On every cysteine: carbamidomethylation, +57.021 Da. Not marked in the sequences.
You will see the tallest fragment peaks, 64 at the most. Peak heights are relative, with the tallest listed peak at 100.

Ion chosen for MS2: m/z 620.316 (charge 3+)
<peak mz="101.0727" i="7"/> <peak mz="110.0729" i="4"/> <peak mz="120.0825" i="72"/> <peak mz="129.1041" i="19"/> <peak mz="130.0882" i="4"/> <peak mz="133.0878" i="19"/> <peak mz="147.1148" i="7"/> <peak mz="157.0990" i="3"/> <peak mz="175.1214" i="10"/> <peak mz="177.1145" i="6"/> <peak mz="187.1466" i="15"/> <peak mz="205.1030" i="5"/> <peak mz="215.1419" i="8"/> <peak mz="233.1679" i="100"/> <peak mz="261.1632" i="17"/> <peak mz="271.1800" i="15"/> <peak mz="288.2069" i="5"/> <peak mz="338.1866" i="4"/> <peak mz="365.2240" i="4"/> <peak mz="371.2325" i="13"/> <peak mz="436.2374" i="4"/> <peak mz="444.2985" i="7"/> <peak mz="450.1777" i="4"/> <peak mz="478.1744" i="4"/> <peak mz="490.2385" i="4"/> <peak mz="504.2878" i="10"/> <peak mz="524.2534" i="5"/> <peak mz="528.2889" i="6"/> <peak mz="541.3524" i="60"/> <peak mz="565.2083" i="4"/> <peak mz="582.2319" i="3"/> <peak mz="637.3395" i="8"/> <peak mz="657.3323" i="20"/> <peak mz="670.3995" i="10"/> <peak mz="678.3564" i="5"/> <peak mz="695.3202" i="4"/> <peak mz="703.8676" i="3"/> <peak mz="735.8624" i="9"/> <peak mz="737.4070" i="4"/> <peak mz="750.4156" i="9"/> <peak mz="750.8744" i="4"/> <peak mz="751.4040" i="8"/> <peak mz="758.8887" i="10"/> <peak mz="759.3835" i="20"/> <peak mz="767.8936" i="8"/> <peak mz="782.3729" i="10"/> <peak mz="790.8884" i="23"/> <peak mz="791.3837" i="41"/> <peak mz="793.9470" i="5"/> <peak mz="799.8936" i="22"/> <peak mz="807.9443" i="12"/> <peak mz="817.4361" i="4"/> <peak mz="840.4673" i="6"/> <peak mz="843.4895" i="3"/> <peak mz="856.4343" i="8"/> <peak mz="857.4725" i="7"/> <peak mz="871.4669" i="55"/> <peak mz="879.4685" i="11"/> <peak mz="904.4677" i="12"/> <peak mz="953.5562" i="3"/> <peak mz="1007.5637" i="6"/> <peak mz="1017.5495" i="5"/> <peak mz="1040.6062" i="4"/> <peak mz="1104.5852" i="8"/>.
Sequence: FIQDNHSLSM(ox)EPGVIR
Assignment confidence: confident, 99%
Modifications: oxidation on M10 | Bond coverage: 12 of 15 | Organism: Carnobacterium divergens | Precursor neutral mass: 1857.926 Da | Order not shown by the fragments: D4-H6, G13-V14
Peak identities:
<peak mz="101.0727" i="7"/>(immonium Q) <peak mz="110.0729" i="4"/>(immonium H) <peak mz="120.0825" i="72"/>(immonium F) <peak mz="129.1041" i="19"/>(internal GV-CO) <peak mz="130.0882" i="4"/>(?) <peak mz="133.0878" i="19"/>(?) <peak mz="147.1148" i="7"/>(?) <peak mz="157.0990" i="3"/>(internal GV) <peak mz="175.1214" i="10"/>(y1) <peak mz="177.1145" i="6"/>(?) <peak mz="187.1466" i="15"/>(?) <peak mz="205.1030" i="5"/>(?) <peak mz="215.1419" i="8"/>(?) <peak mz="233.1679" i="100"/>(a2) <peak mz="261.1632" i="17"/>(b2) <peak mz="271.1800" i="15"/>(y5^2) <peak mz="288.2069" i="5"/>(y2) <peak mz="338.1866" i="4"/>(internal HSL) <peak mz="365.2240" i="4"/>(?) <peak mz="371.2325" i="13"/>(?) <peak mz="436.2374" i="4"/>(?) <peak mz="444.2985" i="7"/>(y4) <peak mz="450.1777" i="4"/>(?) <peak mz="478.1744" i="4"/>(?) <peak mz="490.2385" i="4"/>(?) <peak mz="504.2878" i="10"/>(?) <peak mz="524.2534" i="5"/>(?) <peak mz="528.2889" i="6"/>(?) <peak mz="541.3524" i="60"/>(y5) <peak mz="565.2083" i="4"/>(?) <peak mz="582.2319" i="3"/>(?) <peak mz="637.3395" i="8"/>(?) <peak mz="657.3323" i="20"/>(?) <peak mz="670.3995" i="10"/>(y6) <peak mz="678.3564" i="5"/>(?) <peak mz="695.3202" i="4"/>(?) <peak mz="703.8676" i="3"/>(y13-CH4SO^2) <peak mz="735.8624" i="9"/>(y13^2) <peak mz="737.4070" i="4"/>(?) <peak mz="750.4156" i="9"/>(?) <peak mz="750.8744" i="4"/>(?) <peak mz="751.4040" i="8"/>(?) <peak mz="758.8887" i="10"/>(?) <peak mz="759.3835" i="20"/>(?) <peak mz="767.8936" i="8"/>(y14-CH4SO^2) <peak mz="782.3729" i="10"/>(?) <peak mz="790.8884" i="23"/>(y14-H2O^2) <peak mz="791.3837" i="41"/>(y14-NH3^2) <peak mz="793.9470" i="5"/>(?) <peak mz="799.8936" i="22"/>(y14^2) <peak mz="807.9443" i="12"/>(?) <peak mz="817.4361" i="4"/>(y7) <peak mz="840.4673" i="6"/>(y8-CH4SO) <peak mz="843.4895" i="3"/>(?) <peak mz="856.4343" i="8"/>(y15^2) <peak mz="857.4725" i="7"/>(?) <peak mz="871.4669" i="55"/>(?) <peak mz="879.4685" i="11"/>(?) <peak mz="904.4677" i="12"/>(y8) <peak mz="953.5562" i="3"/>(y9-CH4SO) <peak mz="1007.5637" i="6"/>(?) <peak mz="1017.5495" i="5"/>(y9) <peak mz="1040.6062" i="4"/>(?) <peak mz="1104.5852" i="8"/>(y10).

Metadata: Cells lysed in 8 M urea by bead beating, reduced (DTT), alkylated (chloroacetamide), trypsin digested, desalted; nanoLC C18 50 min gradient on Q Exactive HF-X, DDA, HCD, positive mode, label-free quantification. Sample details: material: bacterial cells; medium: meat simulation medium; time: exponential growth phase. The proteins had been digested by trypsin. Setup: Q Exactive HF-X, HCD.